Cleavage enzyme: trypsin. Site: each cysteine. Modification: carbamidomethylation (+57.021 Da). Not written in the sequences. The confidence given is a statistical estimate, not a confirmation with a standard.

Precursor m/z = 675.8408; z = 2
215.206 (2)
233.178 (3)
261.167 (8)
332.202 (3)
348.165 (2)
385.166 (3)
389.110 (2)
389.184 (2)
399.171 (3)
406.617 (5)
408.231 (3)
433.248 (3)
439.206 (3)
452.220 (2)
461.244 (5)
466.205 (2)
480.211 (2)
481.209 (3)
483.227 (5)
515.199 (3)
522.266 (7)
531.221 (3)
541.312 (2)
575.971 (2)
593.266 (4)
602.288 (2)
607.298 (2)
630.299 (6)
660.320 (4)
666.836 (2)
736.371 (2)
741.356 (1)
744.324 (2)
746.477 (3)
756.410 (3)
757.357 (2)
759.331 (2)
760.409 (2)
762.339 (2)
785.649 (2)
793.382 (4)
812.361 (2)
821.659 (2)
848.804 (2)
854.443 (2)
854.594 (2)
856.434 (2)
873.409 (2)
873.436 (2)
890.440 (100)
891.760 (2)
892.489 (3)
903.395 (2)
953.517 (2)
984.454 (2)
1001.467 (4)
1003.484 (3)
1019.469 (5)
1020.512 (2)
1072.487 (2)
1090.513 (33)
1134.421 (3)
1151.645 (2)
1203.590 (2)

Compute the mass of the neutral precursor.
Take the m/z, subtract 1.00728, multiply what remains by 2, and you get 1349.667 Da.

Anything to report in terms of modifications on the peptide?
No, nothing to report.

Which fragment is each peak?
408.231 y(4), 522.266 y(5) +N, 736.371 y(7) +DV, 793.382 y(8) +G, 890.440 y(9) +P, 1019.469 y(10) +E, 1203.590 y(12) +LA, 332.202 b(3) +FLA, 461.244 b(4) +E, 1090.513 b(10), 873.409 y(9)-NH3, 1001.467 y(10)-H2O, 1072.487 y(11)-H2O, 666.836 precursor-H2O^2

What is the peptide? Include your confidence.
FLAEPGDVNFGGK
Reliability: 0.99
Lower-ranked matches: none in contention

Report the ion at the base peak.
m/z 890.440 corresponds to y(9), i.e. the last 9 residues (PGDVNFGGK), charge 1+.

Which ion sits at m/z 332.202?
The annotation at m/z 332.202 is b(3), which stands for the first 3 residues (FLA), charge 1+.

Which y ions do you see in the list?
y4, y5, y7, y8, y9, y10 and y12.

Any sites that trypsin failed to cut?
No missed cleavages.